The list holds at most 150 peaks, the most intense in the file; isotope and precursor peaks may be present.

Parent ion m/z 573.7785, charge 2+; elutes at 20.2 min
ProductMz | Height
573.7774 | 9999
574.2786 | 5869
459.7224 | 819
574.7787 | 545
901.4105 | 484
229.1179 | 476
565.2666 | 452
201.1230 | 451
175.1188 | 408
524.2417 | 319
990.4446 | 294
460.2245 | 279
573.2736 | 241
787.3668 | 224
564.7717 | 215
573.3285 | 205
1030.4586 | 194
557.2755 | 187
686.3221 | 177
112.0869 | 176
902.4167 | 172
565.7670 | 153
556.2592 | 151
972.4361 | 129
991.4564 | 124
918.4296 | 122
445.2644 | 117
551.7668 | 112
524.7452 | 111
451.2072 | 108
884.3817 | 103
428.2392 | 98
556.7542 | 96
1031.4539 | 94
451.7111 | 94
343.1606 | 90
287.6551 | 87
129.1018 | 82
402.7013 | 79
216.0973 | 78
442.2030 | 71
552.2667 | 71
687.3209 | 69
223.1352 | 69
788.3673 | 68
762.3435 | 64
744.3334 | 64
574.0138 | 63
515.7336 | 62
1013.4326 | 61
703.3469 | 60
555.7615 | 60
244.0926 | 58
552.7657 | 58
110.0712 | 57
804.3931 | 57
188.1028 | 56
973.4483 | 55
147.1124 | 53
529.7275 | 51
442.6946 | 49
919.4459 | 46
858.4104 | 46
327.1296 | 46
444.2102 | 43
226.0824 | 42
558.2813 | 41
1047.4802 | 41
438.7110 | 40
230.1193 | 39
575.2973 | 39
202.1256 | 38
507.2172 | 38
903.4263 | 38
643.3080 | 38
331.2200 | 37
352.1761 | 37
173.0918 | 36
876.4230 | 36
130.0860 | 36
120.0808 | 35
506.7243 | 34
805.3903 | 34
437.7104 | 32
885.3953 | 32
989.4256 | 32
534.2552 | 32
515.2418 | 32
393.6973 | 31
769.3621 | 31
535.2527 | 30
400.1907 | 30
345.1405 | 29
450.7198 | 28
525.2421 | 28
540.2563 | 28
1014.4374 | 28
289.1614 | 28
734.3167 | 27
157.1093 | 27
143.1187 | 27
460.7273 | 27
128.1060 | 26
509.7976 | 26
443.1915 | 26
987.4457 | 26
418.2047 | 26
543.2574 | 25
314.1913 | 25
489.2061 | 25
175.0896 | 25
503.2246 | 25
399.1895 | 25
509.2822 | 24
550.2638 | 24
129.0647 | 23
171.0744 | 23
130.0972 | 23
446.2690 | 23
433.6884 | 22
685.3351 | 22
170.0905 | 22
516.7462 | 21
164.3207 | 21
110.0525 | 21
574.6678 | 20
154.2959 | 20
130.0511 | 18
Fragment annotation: y1 +R at 175.1188, y2 +R at 331.2200, y3 +N at 445.2644, y4^2 +E at 287.6551, y5 +E at 703.3469, y5^2 at 352.1761, y6 +T at 804.3931, y6^2 at 402.7013, y7 +N at 918.4296, y7^2 at 459.7224, y8 +E at 1047.4802, y8^2 at 524.2417, b2 +VE at 229.1179, b3 +N at 343.1606, b4 +T at 444.2102, b8 at 972.4361, y1-H2O at 157.1093, y2-NH3 at 314.1913, y3-NH3 at 428.2392, y4-NH3 at 557.2755, y5-H2O at 685.3351, y5-NH3 at 686.3221, y6-NH3 at 787.3668, y6-H2O^2 at 393.6973, y7-NH3 at 901.4105, y7-H2O^2 at 450.7198, y7-NH3^2 at 451.2072, y8-NH3 at 1030.4586, y8-H2O^2 at 515.2418, y8-NH3^2 at 515.7336, a2 at 201.1230, precursor-H2O^2 at 564.7717, precursor-NH3^2 at 565.2666, precursor^2 at 573.7774, internal-NT-CO at 188.1028, internal-NT at 216.0973, internal-EN-H2O at 226.0824, internal-EN at 244.0926, internal-ENT-H2O at 327.1296, internal-ENT at 345.1405, internal-ENR at 400.1907, immonium R-NH3 at 112.0869, a2 13C at 202.1256, b2 13C at 230.1193, y3 13C at 446.2690, y7-NH3^2 13C at 451.7111, y7^2 13C at 460.2245, y7^2 13C2 at 460.7273, y8^2 13C at 524.7452, y8^2 13C2 at 525.2421, y4-NH3 13C at 558.2813, precursor-NH3^2 13C at 565.7670, precursor^2 13C at 574.2786, precursor^2 13C2 at 574.7787, y5-NH3 13C at 687.3209, y6-NH3 13C at 788.3673, y6 13C at 805.3903, y7-NH3 13C at 902.4167, y7-NH3 13C2 at 903.4263, y8-NH3 13C at 1031.4539
Interpretation: VENTEENRR 99%
Chemical formula: C44H75N17O19
Calculated monoisotopic mass: 1145.5425 Da
Share of listed intensity explained: 87%

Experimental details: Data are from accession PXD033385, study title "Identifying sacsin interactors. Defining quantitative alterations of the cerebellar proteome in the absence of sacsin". The study's record names Homo sapiens and Mus musculus. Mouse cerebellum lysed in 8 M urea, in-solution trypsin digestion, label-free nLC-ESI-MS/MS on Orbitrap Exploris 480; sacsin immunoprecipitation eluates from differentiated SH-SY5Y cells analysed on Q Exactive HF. Digestion protease: trypsin. MS/MS fragmentation: HCD.